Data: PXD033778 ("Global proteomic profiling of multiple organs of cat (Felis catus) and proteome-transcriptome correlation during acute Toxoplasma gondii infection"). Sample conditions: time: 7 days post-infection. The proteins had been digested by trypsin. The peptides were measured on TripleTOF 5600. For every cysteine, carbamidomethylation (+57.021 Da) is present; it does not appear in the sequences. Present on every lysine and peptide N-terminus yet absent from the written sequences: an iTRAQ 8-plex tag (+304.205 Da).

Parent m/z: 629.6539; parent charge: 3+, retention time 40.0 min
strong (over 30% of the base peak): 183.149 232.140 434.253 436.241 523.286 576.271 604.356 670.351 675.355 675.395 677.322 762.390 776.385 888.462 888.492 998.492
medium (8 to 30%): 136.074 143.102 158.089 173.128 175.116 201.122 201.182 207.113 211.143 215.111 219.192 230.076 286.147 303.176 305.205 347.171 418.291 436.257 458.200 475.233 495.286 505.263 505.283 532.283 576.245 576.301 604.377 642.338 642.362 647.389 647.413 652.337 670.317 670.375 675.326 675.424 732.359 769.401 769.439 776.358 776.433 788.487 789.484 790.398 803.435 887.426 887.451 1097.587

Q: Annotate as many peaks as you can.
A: 175.116: y1 +R, 232.140: y2 +G, 347.171: y3 +D, 475.233: y4 +Q, 576.271: y5 +T, 675.355: y6 +V, 776.385: y7 +T, 436.257: b1 +M, 523.286: b2 +S, 670.351: b3 +F, 998.492: b6 +VND, 215.111: y2-NH3, 458.200: y4-NH3, 436.241: y8-H2O++, 505.283: b2-H2O, 652.337: b3-H2O, 495.286: a2, 642.362: a3, 173.128: TV-CO internal, 201.122: TV internal, 230.076: ND internal

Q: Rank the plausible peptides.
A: {"MSFVNDLTVTQDGR": "99%"}

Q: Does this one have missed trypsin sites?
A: None were missed.